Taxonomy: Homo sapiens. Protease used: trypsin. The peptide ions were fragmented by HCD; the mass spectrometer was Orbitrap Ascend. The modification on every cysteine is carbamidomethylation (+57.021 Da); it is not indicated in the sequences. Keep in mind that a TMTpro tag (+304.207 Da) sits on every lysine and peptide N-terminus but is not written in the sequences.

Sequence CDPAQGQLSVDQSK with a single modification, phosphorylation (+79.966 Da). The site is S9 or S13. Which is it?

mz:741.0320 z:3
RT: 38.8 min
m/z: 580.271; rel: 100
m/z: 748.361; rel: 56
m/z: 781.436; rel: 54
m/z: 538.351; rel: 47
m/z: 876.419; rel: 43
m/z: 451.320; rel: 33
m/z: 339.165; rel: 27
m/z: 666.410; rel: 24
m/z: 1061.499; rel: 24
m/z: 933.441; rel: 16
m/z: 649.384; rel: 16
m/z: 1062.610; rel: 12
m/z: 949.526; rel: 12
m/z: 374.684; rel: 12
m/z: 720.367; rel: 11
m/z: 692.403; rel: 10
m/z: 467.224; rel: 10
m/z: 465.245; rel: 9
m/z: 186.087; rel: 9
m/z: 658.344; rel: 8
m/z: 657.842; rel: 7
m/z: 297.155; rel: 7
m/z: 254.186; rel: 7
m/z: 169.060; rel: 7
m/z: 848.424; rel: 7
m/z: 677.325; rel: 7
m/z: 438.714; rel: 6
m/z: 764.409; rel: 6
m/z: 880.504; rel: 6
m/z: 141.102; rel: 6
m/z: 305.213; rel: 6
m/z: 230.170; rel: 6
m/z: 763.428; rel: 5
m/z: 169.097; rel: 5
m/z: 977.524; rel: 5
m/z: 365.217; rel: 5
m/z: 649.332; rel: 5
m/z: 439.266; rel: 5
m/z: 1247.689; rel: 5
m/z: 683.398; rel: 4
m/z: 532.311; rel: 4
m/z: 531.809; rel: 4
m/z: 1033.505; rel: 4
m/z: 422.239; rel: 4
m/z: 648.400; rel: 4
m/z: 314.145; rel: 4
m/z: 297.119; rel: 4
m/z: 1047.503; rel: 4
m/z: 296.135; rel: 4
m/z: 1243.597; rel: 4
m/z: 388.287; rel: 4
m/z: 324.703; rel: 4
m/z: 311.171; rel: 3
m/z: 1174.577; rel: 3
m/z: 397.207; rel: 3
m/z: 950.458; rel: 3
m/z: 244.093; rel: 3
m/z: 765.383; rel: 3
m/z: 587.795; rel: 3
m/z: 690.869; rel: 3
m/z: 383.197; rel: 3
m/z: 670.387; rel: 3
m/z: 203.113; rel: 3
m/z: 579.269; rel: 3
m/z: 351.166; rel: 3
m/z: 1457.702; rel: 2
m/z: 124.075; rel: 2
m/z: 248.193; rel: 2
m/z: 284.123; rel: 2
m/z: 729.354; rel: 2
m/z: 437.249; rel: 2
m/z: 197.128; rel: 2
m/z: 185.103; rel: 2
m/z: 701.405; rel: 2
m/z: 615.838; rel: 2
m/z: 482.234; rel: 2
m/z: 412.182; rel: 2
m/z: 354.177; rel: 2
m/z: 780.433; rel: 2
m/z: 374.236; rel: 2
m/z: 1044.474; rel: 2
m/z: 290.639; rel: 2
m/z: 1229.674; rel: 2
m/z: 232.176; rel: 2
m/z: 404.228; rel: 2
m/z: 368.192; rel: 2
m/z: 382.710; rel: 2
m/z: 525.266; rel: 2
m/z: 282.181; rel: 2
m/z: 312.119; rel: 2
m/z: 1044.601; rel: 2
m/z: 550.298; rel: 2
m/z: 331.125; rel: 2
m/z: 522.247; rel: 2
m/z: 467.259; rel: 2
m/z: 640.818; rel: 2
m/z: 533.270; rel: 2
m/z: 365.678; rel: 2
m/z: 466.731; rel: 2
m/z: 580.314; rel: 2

The modification is placed on S9, which gives CDPAQGQLS[Phospho]VDQSK. Putting the modification on S9 matches y2 at 538.351, y3 at 666.410 and y4 at 781.436; putting it on S13 does not.

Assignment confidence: almost certain
Peak assignments:
141.102 internal-PA-CO
169.097 internal-PA
186.087 internal-QG
244.093 internal-DQ
284.123 internal-DPA
297.155 internal-PAQ
305.213 whole tag
314.145 internal-QGQ
324.703 y3-H2O(2+)
331.125 internal-DQS
354.177 internal-PAQG
382.710 y4-NH3(2+)
412.182 internal-DPAQ
437.249 a1
451.320 y1
465.245 b1
482.234 internal-PAQGQ
531.809 y7-H3PO4(2+)
532.311 y7-H3PO4(2+) M+1
538.351 y2
580.271 b2
648.400 y3-H2O
649.332 a3
649.384 y3-NH3
666.410 y3
677.325 b3
720.367 a4
748.361 b4
763.428 y4-H2O
764.409 y4-NH3
781.436 y4
848.424 a5
876.419 b5
880.504 y5
933.441 b6
949.526 y6-H3PO4
1033.505 a7
1044.474 b7-NH3
1047.503 y6
1061.499 b7
1062.610 y7-H3PO4
1174.577 b8
1243.597 b9-H3PO4
1247.689 y9-H3PO4
1457.702 b11-H3PO4